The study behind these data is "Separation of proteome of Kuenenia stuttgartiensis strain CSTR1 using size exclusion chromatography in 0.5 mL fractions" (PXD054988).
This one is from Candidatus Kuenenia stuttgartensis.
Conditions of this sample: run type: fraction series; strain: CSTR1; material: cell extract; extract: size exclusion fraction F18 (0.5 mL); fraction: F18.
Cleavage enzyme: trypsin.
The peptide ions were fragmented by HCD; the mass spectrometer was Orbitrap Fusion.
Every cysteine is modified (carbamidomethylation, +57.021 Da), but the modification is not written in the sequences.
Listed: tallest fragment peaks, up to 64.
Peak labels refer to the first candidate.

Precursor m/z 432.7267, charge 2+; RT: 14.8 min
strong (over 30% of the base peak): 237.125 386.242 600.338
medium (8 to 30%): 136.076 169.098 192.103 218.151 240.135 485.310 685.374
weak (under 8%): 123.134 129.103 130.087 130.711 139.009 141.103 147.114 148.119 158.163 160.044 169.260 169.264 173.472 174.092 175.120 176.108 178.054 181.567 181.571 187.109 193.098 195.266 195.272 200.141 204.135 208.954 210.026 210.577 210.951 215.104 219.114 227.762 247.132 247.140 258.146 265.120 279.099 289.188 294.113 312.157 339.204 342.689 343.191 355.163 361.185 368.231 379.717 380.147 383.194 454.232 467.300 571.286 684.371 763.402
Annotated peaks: y1-H2O 129.103 | y1-NH3 130.087 | immonium Y 136.076 | int(PA-CO) 141.103 | y1 147.114 | y1 M+1 148.119 | int(PA) 169.098 | int(DV-CO) 187.109 | y2-H2O 200.141 | int(DV) 215.104 | y2 218.151 | a2 237.125 | int(PAA) 240.135 | b2 265.120 | int(YD) 279.099 | y3 289.188 | int(DVP) 312.157 | int(VPAA) 339.204 | y4-H2O 368.231 | b3 380.147 | int(DVPA) 383.194 | y4 386.242 | y5 485.310 | y6 600.338 | y7 763.402
Likeliest peptide: TYDVPAAK [very high, 99%]
PTMs: none; Molecular formula: C39H61N9O13; Mass error: -0.0 ppm; Share of listed intensity explained: 76%; Protein: Putative ribokinase RbsK (rbsK, Q1PYW4); Position in protein: 238-245; Stretches of unproven order: none